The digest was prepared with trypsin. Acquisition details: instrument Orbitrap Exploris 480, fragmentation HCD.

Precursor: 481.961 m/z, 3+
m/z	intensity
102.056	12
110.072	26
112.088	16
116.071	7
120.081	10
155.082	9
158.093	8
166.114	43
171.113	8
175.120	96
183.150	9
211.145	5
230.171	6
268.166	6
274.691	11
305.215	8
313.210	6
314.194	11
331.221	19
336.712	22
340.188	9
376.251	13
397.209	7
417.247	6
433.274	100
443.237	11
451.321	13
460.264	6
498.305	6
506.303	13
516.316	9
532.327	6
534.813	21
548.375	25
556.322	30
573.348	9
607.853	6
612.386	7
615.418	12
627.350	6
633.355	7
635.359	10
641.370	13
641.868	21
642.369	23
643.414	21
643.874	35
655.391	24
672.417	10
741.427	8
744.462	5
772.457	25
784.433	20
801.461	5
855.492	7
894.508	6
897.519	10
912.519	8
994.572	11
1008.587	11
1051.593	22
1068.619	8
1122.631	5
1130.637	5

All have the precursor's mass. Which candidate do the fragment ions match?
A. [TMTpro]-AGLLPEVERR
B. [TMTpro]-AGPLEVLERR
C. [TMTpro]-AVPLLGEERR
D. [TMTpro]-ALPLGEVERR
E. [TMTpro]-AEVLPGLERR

Option B: [TMTpro]-AGPLEVLERR.

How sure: 99%
Fragment ions:
102.056  imm. E
112.088  imm. R-NH3
155.082  internal-GP
158.093  y1-NH3
166.114  y2++
175.120  y1
183.150  internal-PL-CO
211.145  internal-PL
268.166  internal-GPL
305.215  tag ion
313.210  y2-H2O
314.194  y2-NH3
331.221  y2
336.712  y5++
340.188  internal-PLE
376.251  b1
397.209  internal-GPLE
433.274  b2
443.237  y3-NH3
460.264  y3
498.305  internal-VLER
506.303  y8++
534.813  y9++
556.322  y4-NH3
573.348  y4
615.418  a4
643.414  b4
655.391  y5-NH3
672.417  y5
744.462  a5
772.457  b5
784.433  y6-NH3
801.461  y6
897.519  y7-NH3
994.572  y8-NH3
1051.593  y9-NH3
1068.619  y9